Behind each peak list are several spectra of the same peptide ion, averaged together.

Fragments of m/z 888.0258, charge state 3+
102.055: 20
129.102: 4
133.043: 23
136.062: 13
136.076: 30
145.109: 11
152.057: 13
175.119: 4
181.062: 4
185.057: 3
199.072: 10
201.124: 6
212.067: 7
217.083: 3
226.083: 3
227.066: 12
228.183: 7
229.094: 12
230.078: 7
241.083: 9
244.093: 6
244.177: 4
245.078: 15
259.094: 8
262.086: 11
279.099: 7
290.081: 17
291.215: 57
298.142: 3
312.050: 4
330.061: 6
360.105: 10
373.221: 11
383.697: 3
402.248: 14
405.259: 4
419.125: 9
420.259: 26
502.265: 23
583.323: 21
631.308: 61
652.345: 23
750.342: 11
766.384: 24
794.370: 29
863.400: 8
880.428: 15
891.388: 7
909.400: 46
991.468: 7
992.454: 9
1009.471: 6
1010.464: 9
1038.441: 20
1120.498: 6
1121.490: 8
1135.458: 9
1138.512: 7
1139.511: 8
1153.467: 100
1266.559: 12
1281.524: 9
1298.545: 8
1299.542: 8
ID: (itraq4)-VEEEYDEDIC(cam)EENNS(ph)YEK(itraq4)
Chance of being right: 99%
Other candidates: -
PTMs: an iTRAQ 4-plex tag on the N-terminus, carbamidomethylation on C10, phosphorylation on S15 and an iTRAQ 4-plex tag on K18 | Calculated mass: 2661.0557 Da | Intensity explained: 82% | Bond coverage: 12 of 17 | Order taken from the database: C10-S15
Fragment ions:
102.055: 20 immonium E
129.102: 4 ?
133.043: 23 immonium C(cam)
136.062: 13 ?
136.076: 30 immonium Y
145.109: 11 whole tag
152.057: 13 ?
175.119: 4 ?
181.062: 4 ?
185.057: 3 ?
199.072: 10 ?
201.124: 6 ?
212.067: 7 ?
217.083: 3 internal DE-28
226.083: 3 internal EN-18
227.066: 12 internal DE-18
228.183: 7 ?
229.094: 12 internal NN
230.078: 7 ?
241.083: 9 internal EE-18
244.093: 6 internal EN
244.177: 4 b1
245.078: 15 internal DE
259.094: 8 internal EE
262.086: 11 internal C(cam)E-28
279.099: 7 internal YD
290.081: 17 internal C(cam)E
291.215: 57 y1
298.142: 3 ?
312.050: 4 ?
330.061: 6 ?
360.105: 10 internal DED
373.221: 11 b2
383.697: 3 y5-98^2+
402.248: 14 y2-18
405.259: 4 ?
419.125: 9 internal C(cam)EE
420.259: 26 y2
502.265: 23 b3
583.323: 21 y3
631.308: 61 b4
652.345: 23 y4-98
750.342: 11 ?
766.384: 24 y5-98
794.370: 29 b5
863.400: 8 ?
880.428: 15 y6-98
891.388: 7 b6-18
909.400: 46 b6
991.468: 7 ?
992.454: 9 ?
1009.471: 6 y7-98
1010.464: 9 ?
1038.441: 20 b7
1120.498: 6 ?
1121.490: 8 ?
1135.458: 9 b8-18
1138.512: 7 y8-98
1139.511: 8 y8-98 M+1
1153.467: 100 b8
1266.559: 12 b9
1281.524: 9 ?
1298.545: 8 y9-98
1299.542: 8 y9-98 M+1

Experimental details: The sample under study is from Plasmodium falciparum. For these spectra the fragmentation method was HCD.